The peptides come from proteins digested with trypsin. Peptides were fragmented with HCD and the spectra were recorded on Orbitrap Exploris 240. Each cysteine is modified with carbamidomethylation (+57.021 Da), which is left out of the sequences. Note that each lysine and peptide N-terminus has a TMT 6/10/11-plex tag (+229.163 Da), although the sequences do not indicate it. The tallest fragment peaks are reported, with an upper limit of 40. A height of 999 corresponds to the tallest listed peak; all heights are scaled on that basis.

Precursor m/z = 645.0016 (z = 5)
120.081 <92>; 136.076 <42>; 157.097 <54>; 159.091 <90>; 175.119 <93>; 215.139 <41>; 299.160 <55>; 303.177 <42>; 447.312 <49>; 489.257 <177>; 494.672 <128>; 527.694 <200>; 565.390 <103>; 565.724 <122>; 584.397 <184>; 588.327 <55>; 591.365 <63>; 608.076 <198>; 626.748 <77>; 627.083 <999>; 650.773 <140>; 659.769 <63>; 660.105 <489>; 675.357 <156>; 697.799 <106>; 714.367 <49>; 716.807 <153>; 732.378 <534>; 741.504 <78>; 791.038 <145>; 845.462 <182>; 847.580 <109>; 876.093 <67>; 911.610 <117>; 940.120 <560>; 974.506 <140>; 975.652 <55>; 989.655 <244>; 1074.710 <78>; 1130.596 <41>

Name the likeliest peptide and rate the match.
  KVPEKLVVIGAGVIGVELGSVWQR (confident, 99%)

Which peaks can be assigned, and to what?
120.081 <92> unknown; 136.076 <42> unknown; 157.097 <54> internal GV; 159.091 <90> imm(W); 175.119 <93> y1; 215.139 <41> unknown; 299.160 <55> unknown; 303.177 <42> y2; 447.312 <49> unknown; 489.257 <177> y3; 494.672 <128> b7^3; 527.694 <200> b8^3; 565.390 <103> b9^3; 565.724 <122> b9^3 iso1; 584.397 <184> b10^3; 588.327 <55> y4; 591.365 <63> unknown; 608.076 <198> b11^3; 626.748 <77> unknown; 627.083 <999> b12^3; 650.773 <140> unknown; 659.769 <63> unknown; 660.105 <489> b13^3; 675.357 <156> y5; 697.799 <106> b14^3; 714.367 <49> y6-H2O; 716.807 <153> b15^3; 732.378 <534> y6; 741.504 <78> b7^2; 791.038 <145> b8^2; 845.462 <182> y7; 847.580 <109> b9^2; 876.093 <67> b10^2; 911.610 <117> b11^2; 940.120 <560> b12^2; 974.506 <140> y8; 975.652 <55> unknown; 989.655 <244> b13^2; 1074.710 <78> b15^2; 1130.596 <41> y10

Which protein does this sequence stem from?
Dihydrolipoyl dehydrogenase, mitochondrial (Dld, O08749), residues 211 to 234.

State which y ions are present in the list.
y1, y2, y3, y4, y5, y6, y7, y8 and y10.

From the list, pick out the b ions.
b7, b8, b9, b10, b11, b12, b13, b14 and b15.

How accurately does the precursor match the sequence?
A theoretical m/z of 645.0009 puts the error at +1.1 ppm.